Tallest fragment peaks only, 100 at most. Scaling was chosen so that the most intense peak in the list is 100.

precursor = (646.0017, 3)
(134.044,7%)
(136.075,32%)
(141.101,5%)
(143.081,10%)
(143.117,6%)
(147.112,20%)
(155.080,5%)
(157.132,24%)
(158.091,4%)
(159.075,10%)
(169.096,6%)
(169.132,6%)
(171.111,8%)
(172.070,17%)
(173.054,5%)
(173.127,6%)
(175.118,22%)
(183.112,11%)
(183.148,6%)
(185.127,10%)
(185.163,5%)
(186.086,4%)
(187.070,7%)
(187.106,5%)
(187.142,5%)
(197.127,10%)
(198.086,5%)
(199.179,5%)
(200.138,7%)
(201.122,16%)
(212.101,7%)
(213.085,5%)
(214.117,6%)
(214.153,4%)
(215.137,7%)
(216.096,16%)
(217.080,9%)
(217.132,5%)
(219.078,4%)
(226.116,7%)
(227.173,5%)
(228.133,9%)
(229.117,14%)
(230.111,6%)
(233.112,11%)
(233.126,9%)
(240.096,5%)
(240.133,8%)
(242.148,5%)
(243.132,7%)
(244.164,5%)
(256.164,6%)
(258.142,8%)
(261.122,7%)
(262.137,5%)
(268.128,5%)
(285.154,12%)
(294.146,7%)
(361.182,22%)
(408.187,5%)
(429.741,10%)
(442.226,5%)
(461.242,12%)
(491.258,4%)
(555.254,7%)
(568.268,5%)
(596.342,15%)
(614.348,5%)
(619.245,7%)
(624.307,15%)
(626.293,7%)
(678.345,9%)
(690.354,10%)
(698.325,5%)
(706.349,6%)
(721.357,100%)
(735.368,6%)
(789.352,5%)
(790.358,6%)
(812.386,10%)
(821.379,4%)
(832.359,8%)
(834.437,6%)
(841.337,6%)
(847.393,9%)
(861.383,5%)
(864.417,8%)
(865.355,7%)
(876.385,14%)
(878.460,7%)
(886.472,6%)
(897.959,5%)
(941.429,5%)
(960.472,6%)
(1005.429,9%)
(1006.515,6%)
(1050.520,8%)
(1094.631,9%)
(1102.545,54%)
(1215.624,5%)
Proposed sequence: AALYRDPVTDIPYANTR, firm
Modified residues: none; Formula: C86H134N24O27; Calculated monoisotopic mass: 1934.9850 Da; Source protein: Vacuolar protein sorting-associated protein 72 homolog (VPS72, A0A671WX33); Residues: 302-318; Species: Sparus aurata; Neutral mass: 1934.983 Da
Fragment annotation: imm(Y) (136.075); b2 (143.081); y1-NH3 (158.091); y1 (175.118); b3 (256.164); y6(2+) (361.182); y4 (461.242); y5 (624.307); b6 (690.354); y6 (721.357); y7 (834.437); b8 (886.472); y9 (1050.520); b10 (1102.545); b11 (1215.624)

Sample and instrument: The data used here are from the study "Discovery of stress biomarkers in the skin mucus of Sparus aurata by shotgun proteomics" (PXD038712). Sample species: Sparus aurata. Experimental condition: material: skin mucus; treatment: hypoxia. For digestion, trypsin was used. The mass spectrometer was Q Exactive.